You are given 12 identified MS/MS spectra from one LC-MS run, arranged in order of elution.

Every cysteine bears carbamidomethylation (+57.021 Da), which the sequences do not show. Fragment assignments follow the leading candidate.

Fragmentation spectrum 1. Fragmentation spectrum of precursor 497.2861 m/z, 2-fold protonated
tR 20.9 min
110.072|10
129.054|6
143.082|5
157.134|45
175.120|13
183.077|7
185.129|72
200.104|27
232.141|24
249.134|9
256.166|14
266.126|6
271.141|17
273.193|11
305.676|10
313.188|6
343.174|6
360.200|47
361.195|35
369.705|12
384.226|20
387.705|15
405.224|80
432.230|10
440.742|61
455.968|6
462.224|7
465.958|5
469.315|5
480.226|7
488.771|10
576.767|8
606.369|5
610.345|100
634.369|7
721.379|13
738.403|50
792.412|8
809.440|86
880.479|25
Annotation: {"175.120": "y1 +R", "232.141": "y2 +G", "360.200": "y3 +Q", "249.134": "y4²⁺ +H", "610.345": "y5 +L", "305.676": "y5²⁺", "738.403": "y6 +Q", "369.705": "y6²⁺", "809.440": "y7 +A", "405.224": "y7²⁺", "880.479": "y8 +A", "440.742": "y8²⁺", "185.129": "b2 +LA", "256.166": "b3 +A", "384.226": "b4 +Q", "634.369": "b6 +LH", "343.174": "y3-NH3", "721.379": "y6-NH3", "361.195": "y6-NH3²⁺", "792.412": "y7-NH3", "432.230": "y8-NH3²⁺", "157.134": "a2", "488.771": "prec-NH3²⁺", "143.082": "int(AA)", "200.104": "int(AQ)", "266.126": "int(HQ)", "271.141": "int(AAQ)", "313.188": "int(AQL)", "110.072": "imm. H"}
Sequence: LAAQLHQGR
Reliability: almost certain, 99%
Alternative assignments: none found

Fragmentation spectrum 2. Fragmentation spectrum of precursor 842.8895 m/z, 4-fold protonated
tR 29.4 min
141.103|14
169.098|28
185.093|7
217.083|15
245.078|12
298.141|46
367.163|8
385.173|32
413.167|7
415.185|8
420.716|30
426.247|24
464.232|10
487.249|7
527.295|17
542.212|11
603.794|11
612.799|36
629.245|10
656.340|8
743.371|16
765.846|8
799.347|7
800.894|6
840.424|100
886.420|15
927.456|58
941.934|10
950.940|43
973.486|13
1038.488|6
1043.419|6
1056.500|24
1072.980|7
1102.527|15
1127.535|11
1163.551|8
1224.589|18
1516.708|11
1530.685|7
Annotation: {"426.247": "y4", "527.295": "y5 +T", "656.340": "y6 +E", "743.371": "y7 +S", "840.424": "y8 +P", "420.716": "y8²⁺", "927.456": "y9 +S", "464.232": "y9²⁺", "1056.500": "y10 +E", "1127.535": "y11 +A", "1224.589": "y12 +P", "612.799": "y12²⁺", "1163.551": "y24²⁺", "245.078": "b2 +DE", "413.167": "b4 +PA", "542.212": "b5 +E", "629.245": "b6 +S", "1043.419": "b10", "950.940": "b20²⁺", "1072.980": "b22²⁺ +DE", "1038.488": "y10-H2O", "603.794": "y12-H2O²⁺", "1530.685": "b15-NH3", "765.846": "b15-NH3²⁺", "941.934": "b20-H2O²⁺", "217.083": "a2", "385.173": "a4", "141.103": "int(PA-CO)", "169.098": "int(PA)", "185.093": "int(SP)", "298.141": "int(EPA)", "415.185": "int(PSET)"}
Sequence: DEPAESPSETPGPRPAGPAGDEPAESPSETPGPR
Reliability: highly likely, 90%
Alternative assignments: none found

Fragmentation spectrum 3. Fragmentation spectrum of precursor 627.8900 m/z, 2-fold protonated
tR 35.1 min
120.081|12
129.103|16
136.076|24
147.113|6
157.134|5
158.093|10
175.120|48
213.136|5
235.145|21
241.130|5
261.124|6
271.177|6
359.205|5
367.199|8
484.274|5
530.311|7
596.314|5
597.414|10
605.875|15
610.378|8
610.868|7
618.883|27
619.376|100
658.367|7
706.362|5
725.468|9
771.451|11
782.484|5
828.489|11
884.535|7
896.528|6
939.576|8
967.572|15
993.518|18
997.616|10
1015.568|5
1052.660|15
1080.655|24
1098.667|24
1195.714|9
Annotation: {"175.120": "y1 +R", "530.311": "y5", "658.367": "y6 +Q", "771.451": "y7 +L", "884.535": "y8 +L", "997.616": "y9 +L", "1098.667": "y10 +T", "597.414": "b5", "725.468": "b6 +Q", "782.484": "b7 +G", "896.528": "b8 +N", "967.572": "b9 +A", "1080.655": "b10 +L", "158.093": "y1-NH3", "271.177": "y2-NH3", "241.130": "b2-NH3", "939.576": "a9", "1052.660": "a10", "618.883": "prec-H2O²⁺", "619.376": "prec-NH3²⁺"}
Sequence: RTLLLQGNALR
Reliability: almost certain, 99%
Alternative assignments: none found

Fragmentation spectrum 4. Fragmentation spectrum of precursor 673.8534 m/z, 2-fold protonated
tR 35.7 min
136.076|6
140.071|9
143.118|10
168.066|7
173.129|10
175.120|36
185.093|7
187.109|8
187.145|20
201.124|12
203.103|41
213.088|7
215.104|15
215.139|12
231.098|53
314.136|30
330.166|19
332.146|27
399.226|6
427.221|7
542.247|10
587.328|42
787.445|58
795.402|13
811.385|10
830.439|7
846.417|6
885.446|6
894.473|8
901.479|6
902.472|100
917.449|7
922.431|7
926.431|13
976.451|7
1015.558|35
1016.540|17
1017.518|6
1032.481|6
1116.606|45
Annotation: {"175.120": "y1 +R", "587.328": "y5", "787.445": "y7 +LS", "902.472": "y8 +D", "1015.558": "y9 +L", "1116.606": "y10 +T", "231.098": "b2 +TE", "332.146": "b3 +T", "885.446": "y8-NH3", "213.088": "b2-H2O", "314.136": "b3-H2O", "427.221": "b4-H2O", "542.247": "b5-H2O", "203.103": "a2", "173.129": "int(LS-CO)", "187.145": "int(TL-CO)", "201.124": "int(LS)", "215.139": "int(TL)", "330.166": "int(TLD)"}
Sequence: TETLDLSGNQLR
Reliability: almost certain, 99%
Alternative assignments: none found

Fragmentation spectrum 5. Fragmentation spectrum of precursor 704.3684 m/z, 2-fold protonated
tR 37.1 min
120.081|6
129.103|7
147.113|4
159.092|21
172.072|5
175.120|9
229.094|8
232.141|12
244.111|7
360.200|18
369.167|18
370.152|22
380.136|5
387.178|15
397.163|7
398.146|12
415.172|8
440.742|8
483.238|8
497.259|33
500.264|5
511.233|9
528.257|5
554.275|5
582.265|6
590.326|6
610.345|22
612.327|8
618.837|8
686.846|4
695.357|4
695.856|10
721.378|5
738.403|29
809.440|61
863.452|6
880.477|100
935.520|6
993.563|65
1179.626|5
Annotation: {"175.120": "y1 +R", "232.141": "y2 +G", "360.200": "y3 +Q", "497.259": "y4 +H", "610.345": "y5 +L", "738.403": "y6 +Q", "809.440": "y7 +A", "880.477": "y8 +A", "440.742": "y8²⁺", "993.563": "y9 +L", "590.326": "y10²⁺ +W", "618.837": "y11²⁺ +G", "172.072": "b2 +GN", "229.094": "b3 +G", "415.172": "b4 +W", "528.257": "b5 +L", "721.378": "y6-NH3", "863.452": "y8-NH3", "397.163": "b4-H2O", "398.146": "b4-NH3", "511.233": "b5-NH3", "582.265": "b6-NH3", "387.178": "a4", "500.264": "a5", "695.357": "prec-H2O²⁺", "695.856": "prec-NH3²⁺", "244.111": "int(GW)", "159.092": "imm. W"}
Sequence: GNGWLAAQLHQGR
Reliability: almost certain, 99%
Alternative assignments: none found

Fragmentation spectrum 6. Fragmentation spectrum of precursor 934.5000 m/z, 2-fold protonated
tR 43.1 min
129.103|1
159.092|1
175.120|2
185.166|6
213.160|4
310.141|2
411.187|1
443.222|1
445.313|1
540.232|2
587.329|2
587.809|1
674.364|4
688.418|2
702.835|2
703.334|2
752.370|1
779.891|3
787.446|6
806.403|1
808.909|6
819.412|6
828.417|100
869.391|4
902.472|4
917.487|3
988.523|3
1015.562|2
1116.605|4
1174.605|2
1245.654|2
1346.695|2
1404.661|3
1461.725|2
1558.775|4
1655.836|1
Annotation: {"175.120": "y1 +R", "587.329": "y5", "674.364": "y6 +S", "787.446": "y7 +L", "902.472": "y8 +D", "1015.562": "y9 +L", "1116.605": "y10 +T", "1245.654": "y11 +E", "1346.695": "y12 +T", "1461.725": "y13 +D", "1558.775": "y14 +P", "779.891": "y14²⁺", "1655.836": "y15 +P", "828.417": "y15²⁺", "213.160": "b2 +VL", "443.222": "y8-NH3²⁺", "819.412": "y15-H2O²⁺", "185.166": "a2", "310.141": "int(PPD)", "411.187": "int(PPDT)", "540.232": "int(PPDTE)"}
Sequence: VLPPDTETLDLSGNQLR
Reliability: almost certain, 99%
Alternative assignments: none found

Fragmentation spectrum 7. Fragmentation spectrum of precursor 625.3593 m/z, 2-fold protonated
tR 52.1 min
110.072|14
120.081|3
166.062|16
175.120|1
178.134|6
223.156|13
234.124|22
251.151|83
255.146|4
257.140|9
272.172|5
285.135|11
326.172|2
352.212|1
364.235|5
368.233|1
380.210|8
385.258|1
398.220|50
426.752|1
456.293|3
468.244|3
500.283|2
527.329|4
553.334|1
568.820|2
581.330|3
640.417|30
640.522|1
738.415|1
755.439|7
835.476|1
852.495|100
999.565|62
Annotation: {"175.120": "y1 +R", "272.172": "y2 +P", "385.258": "y3 +L", "456.293": "y4 +A", "527.329": "y5 +A", "640.417": "y6 +L", "755.439": "y7 +D", "852.495": "y8 +P", "426.752": "y8²⁺", "999.565": "y9 +F", "500.283": "y9²⁺", "568.820": "y10²⁺ +H", "251.151": "b2 +LH", "398.220": "b3 +F", "255.146": "y2-NH3", "368.233": "y3-NH3", "738.415": "y7-NH3", "835.476": "y8-NH3", "380.210": "b3-H2O", "223.156": "a2", "257.140": "int(HF-CO)", "285.135": "int(HF)", "326.172": "int(PDL)", "468.244": "int(PDLAA)", "581.330": "int(PDLAAL)", "110.072": "imm. H", "120.081": "imm. F"}
Sequence: LHFPDLAALPR
Reliability: almost certain, 99%
Alternative assignments: none found

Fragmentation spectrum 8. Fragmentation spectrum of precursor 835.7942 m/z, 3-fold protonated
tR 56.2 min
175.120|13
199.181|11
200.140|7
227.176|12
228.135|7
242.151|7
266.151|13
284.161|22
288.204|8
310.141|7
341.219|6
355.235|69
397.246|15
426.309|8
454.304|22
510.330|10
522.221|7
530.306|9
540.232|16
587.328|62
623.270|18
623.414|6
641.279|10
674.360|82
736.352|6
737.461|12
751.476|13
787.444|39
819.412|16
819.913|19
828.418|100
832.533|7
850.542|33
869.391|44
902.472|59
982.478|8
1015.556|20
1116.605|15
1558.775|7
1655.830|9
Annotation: {"175.120": "y1 +R", "288.204": "y2 +L", "530.306": "y4 +NQ", "587.328": "y5 +G", "674.360": "y6 +S", "787.444": "y7 +L", "902.472": "y8 +D", "1015.556": "y9 +L", "1116.605": "y10 +T", "1558.775": "y14", "1655.830": "y15 +P", "828.418": "y15²⁺", "227.176": "b2 +LL", "355.235": "b3 +Q", "454.304": "b4 +V", "737.461": "b7 +PSV", "850.542": "b8 +L", "819.412": "y15-H2O²⁺", "832.533": "b8-H2O", "199.181": "a2", "426.309": "a4", "200.140": "int(QV-CO)", "228.135": "int(QV)", "242.151": "int(LQ)", "266.151": "int(VPS-H2O)", "284.161": "int(VPS)", "310.141": "int(PPD)", "341.219": "int(LQV)", "397.246": "int(PSVL)", "540.232": "int(PPDTE)", "641.279": "int(PPDTET)", "819.913": "y15-H2O²⁺ M+1"}
Sequence: LLQVPSVLPPDTETLDLSGNQLR
Reliability: almost certain, 99%
Alternative assignments: none found

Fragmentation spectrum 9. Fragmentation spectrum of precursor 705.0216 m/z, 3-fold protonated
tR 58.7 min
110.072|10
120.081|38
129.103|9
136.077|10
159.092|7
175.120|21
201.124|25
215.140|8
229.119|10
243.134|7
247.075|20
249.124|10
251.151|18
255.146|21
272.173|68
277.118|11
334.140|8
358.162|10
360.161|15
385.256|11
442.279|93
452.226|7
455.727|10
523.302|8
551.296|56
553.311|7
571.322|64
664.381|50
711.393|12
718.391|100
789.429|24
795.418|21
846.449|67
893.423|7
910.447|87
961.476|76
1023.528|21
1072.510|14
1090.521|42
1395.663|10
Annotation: {"175.120": "y1 +R", "272.173": "y2 +P", "385.256": "y3 +L", "442.279": "y4 +G", "571.322": "y5 +E", "718.391": "y6 +F", "789.429": "y7 +A", "846.449": "y8 +G", "961.476": "y9 +D", "1090.521": "y10 +E", "251.151": "b2 +LH", "452.226": "b4 +SN", "551.296": "b5 +V", "664.381": "b6 +L", "795.418": "b7 +M", "910.447": "b8 +D", "455.727": "b8²⁺", "1023.528": "b9 +I", "1395.663": "b13", "255.146": "y2-NH3", "553.311": "y5-H2O", "1072.510": "y10-H2O", "893.423": "b8-NH3", "523.302": "a5", "201.124": "int(DI-CO)", "215.140": "int(IE-CO)", "229.119": "int(DI)", "243.134": "int(IE)", "247.075": "int(MD)", "249.124": "int(FE-CO)", "277.118": "int(FE)", "334.140": "int(FEG)", "358.162": "int(DIE)", "360.161": "int(LMD)", "110.072": "imm. H", "120.081": "imm. F"}
Sequence: LHSNVLMDIEDGAFEGLPR
Reliability: almost certain, 99%
Alternative assignments: none found

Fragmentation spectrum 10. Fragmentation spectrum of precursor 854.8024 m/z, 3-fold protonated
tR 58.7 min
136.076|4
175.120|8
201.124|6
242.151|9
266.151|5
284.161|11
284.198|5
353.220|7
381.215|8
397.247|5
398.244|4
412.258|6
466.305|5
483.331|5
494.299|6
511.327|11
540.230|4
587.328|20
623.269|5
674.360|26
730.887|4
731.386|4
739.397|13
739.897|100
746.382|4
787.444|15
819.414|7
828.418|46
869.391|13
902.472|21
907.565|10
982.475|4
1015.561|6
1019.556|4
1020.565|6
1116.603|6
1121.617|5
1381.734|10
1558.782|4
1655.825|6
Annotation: {"175.120": "y1 +R", "587.328": "y5", "674.360": "y6 +S", "787.444": "y7 +L", "902.472": "y8 +D", "1015.561": "y9 +L", "1116.603": "y10 +T", "1558.782": "y14", "1655.825": "y15 +P", "828.418": "y15²⁺", "284.198": "b3 +GLL", "412.258": "b4 +Q", "511.327": "b5 +V", "907.565": "b9", "819.414": "y15-H2O²⁺", "494.299": "b5-NH3", "483.331": "a5", "201.124": "int(LS)", "242.151": "int(LQ)", "266.151": "int(VPS-H2O)", "284.161": "int(VPS)", "397.247": "int(PSVL)", "540.230": "int(PPDTE)"}
Sequence: GLLQVPSVLPPDTETLDLSGNQLR
Reliability: almost certain, 99%
Alternative assignments: none found

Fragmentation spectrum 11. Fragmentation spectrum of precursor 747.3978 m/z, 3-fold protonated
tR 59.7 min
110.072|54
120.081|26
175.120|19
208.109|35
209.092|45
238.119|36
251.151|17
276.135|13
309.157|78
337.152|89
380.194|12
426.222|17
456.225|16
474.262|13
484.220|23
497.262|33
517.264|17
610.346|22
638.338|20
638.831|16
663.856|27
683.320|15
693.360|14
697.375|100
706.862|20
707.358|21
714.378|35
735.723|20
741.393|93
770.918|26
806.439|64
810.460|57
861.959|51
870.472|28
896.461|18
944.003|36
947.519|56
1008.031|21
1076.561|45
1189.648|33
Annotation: {"175.120": "y1 +R", "426.222": "y3 +HN", "497.262": "y4 +A", "610.346": "y5 +L", "697.375": "y6 +S", "810.460": "y7 +L", "947.519": "y8 +H", "474.262": "y8²⁺", "1076.561": "y9 +E", "1189.648": "y10 +L", "663.856": "y11²⁺ +H", "714.378": "y12²⁺ +T", "770.918": "y13²⁺ +L", "806.439": "y14²⁺ +A", "870.472": "y15²⁺ +Q", "944.003": "y16²⁺ +F", "1008.031": "y18²⁺ +GA", "861.959": "y15-NH3²⁺", "208.109": "b2-H2O", "209.092": "b2-NH3", "337.152": "b4-NH3", "484.220": "b5-NH3", "683.320": "b7-NH3", "896.461": "b9-H2O", "517.264": "b10-H2O²⁺", "638.338": "b12-H2O²⁺", "706.862": "b13-H2O²⁺", "707.358": "b13-NH3²⁺", "741.393": "prec-H2O³⁺", "251.151": "int(HL)", "276.135": "int(FQ)", "380.194": "int(HLE)", "110.072": "imm. H", "120.081": "imm. F"}
Sequence: QPGAFQALTHLEHLSLAHNR
Reliability: almost certain, 99%
Alternative assignments: none found

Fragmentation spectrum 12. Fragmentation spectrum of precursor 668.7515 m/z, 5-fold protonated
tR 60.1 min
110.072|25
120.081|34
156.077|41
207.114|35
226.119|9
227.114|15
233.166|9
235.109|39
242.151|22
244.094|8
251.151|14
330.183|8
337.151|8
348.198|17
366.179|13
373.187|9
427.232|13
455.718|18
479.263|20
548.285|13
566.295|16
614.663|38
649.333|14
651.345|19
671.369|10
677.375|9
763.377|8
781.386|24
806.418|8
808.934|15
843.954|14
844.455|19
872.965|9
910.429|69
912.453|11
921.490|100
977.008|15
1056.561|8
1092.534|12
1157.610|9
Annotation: {"156.077": "y1 +H", "227.114": "y2 +A", "427.232": "y4 +SL", "677.375": "y6 +HL", "806.418": "y7 +E", "1056.561": "y9 +HL", "1157.610": "y10 +T", "671.369": "y12²⁺ +AL", "808.934": "y14²⁺ +FQ", "844.455": "y15²⁺ +A", "872.965": "y16²⁺ +G", "921.490": "y17²⁺ +P", "614.663": "y17³⁺", "251.151": "b2 +HL", "366.179": "b3 +D", "479.263": "b4 +L", "566.295": "b5 +S", "781.386": "b7 +TN", "910.429": "b8 +E", "455.718": "b8²⁺", "330.183": "y6-H2O²⁺", "977.008": "y18-NH3²⁺", "548.285": "b5-H2O", "649.333": "b6-H2O", "763.377": "b7-H2O", "1092.534": "b10-H2O", "207.114": "int(SF-CO)", "226.119": "int(QP)", "235.109": "int(SF)", "242.151": "int(LQ)", "244.094": "int(NE)", "373.187": "int(PGAF)", "110.072": "imm. H", "120.081": "imm. F"}
Sequence: HLDLSTNEISFLQPGAFQALTHLEHLSLAH
Reliability: almost certain, 99%
Alternative assignments: none found

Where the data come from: Organism of origin: Homo sapiens. MS2 fragmentation method: HCD.